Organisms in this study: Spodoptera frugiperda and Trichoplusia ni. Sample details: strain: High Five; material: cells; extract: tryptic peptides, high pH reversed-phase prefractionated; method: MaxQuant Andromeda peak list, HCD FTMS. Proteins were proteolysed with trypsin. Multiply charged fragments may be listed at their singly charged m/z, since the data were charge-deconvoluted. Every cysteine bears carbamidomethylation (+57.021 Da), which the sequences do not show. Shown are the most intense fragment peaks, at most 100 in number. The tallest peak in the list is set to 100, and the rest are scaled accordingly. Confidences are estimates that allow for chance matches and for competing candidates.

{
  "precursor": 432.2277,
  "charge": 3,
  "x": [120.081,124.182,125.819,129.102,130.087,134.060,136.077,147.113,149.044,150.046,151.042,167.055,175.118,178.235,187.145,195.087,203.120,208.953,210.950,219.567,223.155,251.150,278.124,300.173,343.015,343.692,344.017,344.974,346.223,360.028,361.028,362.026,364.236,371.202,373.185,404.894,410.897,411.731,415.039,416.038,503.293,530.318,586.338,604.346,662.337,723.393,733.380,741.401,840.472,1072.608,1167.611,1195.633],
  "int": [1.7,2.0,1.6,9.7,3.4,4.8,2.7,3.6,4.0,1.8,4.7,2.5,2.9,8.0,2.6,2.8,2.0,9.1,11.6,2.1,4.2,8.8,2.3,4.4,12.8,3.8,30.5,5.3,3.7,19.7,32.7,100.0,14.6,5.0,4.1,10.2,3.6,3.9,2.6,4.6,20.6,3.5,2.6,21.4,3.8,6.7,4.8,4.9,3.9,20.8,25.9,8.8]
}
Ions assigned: 175.118 y1, 503.293 y4, 604.346 y5, 741.401 y6, 371.202 y6^2+, 840.472 y7, 373.185 y3-17, 586.338 y5-18, 723.393 y6-18, 411.731 y7-18^2+, 1072.608 y9-18, 278.124 b3-64, 410.897 prec-64^3+
What it could be: {"M[+15.9949]GHIVHTLTNR": "99%"}
Modifications: oxidation on M1; Elemental formula: C54H91N19O16S; Precursor mass error: +0.1 ppm; Matched intensity: 21%; Precursor neutral mass: 1293.661 Da; Stretches of unproven order: M1-I4, L8-N10